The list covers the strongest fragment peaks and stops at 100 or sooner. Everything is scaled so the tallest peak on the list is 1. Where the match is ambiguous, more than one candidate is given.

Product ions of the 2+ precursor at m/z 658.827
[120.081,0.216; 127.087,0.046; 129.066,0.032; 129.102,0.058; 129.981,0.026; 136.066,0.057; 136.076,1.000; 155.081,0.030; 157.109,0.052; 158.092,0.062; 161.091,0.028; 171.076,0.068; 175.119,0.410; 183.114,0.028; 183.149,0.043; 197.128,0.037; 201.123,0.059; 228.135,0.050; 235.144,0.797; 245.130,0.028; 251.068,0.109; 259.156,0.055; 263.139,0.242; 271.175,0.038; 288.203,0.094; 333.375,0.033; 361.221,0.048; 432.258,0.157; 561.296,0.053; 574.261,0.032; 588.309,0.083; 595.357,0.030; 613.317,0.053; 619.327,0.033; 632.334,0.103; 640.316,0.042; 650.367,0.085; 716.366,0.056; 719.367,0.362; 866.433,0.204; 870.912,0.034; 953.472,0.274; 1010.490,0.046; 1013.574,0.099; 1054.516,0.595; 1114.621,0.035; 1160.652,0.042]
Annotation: y1 at 175.119, y3 at 361.221, y4 at 432.258, y5 at 561.296, y6 at 632.334, y7 at 719.367, y8 at 866.433, y9 at 953.472, y10 at 1054.516, b2 at 263.139, y1-H2O at 157.109, y1-NH3 at 158.092, b2-H2O at 245.130, a2 at 235.144, internal VT-H2O at 183.114, internal VT at 201.123, immonium F at 120.081, immonium Y at 136.076
Best match: YVTSFSAEASVR [0.99]
Modifications: none
Formula: C58H89N15O20
Bond coverage: 9 of 11
Protein: Zn-dependent peptidase (GCM10007049_28900, A0A918UUJ1)

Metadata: Proteins were subjected to digestion with trypsin.